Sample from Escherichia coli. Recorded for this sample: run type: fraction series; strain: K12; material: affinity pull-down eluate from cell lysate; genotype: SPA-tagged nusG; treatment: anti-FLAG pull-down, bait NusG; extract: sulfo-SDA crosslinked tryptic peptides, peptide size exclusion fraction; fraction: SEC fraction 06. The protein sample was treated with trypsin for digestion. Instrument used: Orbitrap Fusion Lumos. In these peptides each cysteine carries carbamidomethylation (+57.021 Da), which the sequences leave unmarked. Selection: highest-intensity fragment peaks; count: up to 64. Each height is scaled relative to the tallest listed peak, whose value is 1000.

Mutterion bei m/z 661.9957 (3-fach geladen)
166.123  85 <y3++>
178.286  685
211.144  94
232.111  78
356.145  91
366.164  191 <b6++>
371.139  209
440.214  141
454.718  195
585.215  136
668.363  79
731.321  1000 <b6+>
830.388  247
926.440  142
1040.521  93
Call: NQQGRM[Oxidation]TFM[Oxidation]KNIGDALK (weak, 60%)
Neutral mass: 1982.965 Da